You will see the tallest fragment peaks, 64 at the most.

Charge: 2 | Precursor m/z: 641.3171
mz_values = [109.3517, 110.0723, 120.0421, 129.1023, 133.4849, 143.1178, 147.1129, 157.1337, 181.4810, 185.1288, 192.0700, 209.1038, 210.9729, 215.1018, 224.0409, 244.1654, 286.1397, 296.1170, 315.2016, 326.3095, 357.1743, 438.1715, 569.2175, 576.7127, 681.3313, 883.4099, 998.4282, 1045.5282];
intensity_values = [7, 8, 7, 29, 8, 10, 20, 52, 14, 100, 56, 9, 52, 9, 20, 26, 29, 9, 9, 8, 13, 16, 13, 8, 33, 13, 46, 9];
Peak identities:
| m/z | ion |
|---|---|
| 147.1129 | y1 +K |
| 244.1654 | y2 +P |
| 315.2016 | y3 +A |
| 681.3313 | y7 |
| 883.4099 | y9 +AM |
| 998.4282 | y10 +D |
| 185.1288 | b2 +IA |
| 129.1023 | y1-H2O |
| 157.1337 | a2 |
| 209.1038 | int(HA) |
| 215.1018 | int(VD) |
| 286.1397 | int(AVD) |
| 357.1743 | int(AVDA) |
| 110.0723 | imm(H) |
Proposed sequence: IAVDAMGGDHAPK
Conf.: very strong
Molecular formula: C54H88N16O18S | Calculated monoisotopic mass: 1280.6183 Da | Precursor mass error: +1.0 ppm | Matched intensity: 63% | Bond coverage: 7 of 12 | Protein's organism: Bacillus subtilis | Order not shown by the fragments: I1-A2, A5-M6, G7-H10

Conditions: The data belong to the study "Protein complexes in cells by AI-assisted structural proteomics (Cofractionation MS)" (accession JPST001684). Origin (species): Bacillus subtilis subsp. subtilis str. 168. Digested with trypsin. The instrument was Q Exactive.